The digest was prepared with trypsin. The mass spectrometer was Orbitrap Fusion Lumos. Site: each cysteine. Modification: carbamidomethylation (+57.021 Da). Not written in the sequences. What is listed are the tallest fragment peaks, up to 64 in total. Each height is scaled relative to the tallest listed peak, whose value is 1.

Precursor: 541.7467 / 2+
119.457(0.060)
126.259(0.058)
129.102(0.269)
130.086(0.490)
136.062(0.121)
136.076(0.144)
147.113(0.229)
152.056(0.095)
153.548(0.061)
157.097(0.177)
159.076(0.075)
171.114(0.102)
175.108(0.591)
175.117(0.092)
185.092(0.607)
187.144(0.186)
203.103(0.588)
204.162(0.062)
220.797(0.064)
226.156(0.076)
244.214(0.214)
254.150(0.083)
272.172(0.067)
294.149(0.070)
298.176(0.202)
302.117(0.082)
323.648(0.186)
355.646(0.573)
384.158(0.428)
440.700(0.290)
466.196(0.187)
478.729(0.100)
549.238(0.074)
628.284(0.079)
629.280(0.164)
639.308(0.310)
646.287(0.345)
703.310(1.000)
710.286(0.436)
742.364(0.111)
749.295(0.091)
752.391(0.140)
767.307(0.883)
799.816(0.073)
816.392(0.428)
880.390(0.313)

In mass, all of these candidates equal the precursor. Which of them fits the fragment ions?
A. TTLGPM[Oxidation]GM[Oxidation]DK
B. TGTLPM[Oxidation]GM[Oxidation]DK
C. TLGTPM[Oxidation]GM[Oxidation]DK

A.

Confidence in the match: 99%
Peak annotations:
y1-H2O: 129.102
y1-NH3: 130.086
y1: 147.113
internal-LG: 171.114
a2: 175.108
b2-H2O: 185.092
b2: 203.103
b3-H2O: 298.176
internal-GPM[Oxidation]: 302.117
y6-CH4SO^2: 323.648
y6^2: 355.646
y7^2: 384.158
y8^2: 440.700
y4: 466.196
y5-CH4SO: 549.238
y6-CH4SO: 646.287
y7-CH4SO: 703.310
y6: 710.286
y7-H2O: 749.295
y7: 767.307
y8-CH4SO: 816.392
y8: 880.390